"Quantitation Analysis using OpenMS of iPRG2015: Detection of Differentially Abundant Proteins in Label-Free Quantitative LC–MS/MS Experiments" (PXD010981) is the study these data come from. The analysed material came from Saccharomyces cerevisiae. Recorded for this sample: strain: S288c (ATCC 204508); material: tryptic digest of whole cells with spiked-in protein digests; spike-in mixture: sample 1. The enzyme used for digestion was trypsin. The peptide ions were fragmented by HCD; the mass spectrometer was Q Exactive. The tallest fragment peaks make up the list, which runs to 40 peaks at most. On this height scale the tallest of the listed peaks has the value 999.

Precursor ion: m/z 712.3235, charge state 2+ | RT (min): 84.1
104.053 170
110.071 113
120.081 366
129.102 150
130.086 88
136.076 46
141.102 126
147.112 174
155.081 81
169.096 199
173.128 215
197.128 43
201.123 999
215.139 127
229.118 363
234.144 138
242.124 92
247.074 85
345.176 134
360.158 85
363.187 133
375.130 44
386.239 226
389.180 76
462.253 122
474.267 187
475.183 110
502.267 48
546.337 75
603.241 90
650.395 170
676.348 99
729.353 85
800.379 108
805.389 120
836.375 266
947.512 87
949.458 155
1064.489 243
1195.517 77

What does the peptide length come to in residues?
A total of 12 residues.

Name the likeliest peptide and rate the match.
DLMDLC(+57.02)DVVESK
Confidence: 99%

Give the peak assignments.
104.053 (Imm-M); 129.102 (y1-H2O); 130.086 (y1-NH3); 147.112 (y1); 201.123 (a2); 229.118 (b2); 234.144 (y2); 247.074 (int(MD)); 345.176 (y3-H2O); 360.158 (b3); 363.187 (y3); 375.130 (int(C(+57.02)DV)); 462.253 (y4); 475.183 (b4); 676.348 (y6); 836.375 (y7); 949.458 (y8); 1064.489 (y9); 1195.517 (y10)

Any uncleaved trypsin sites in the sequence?
No.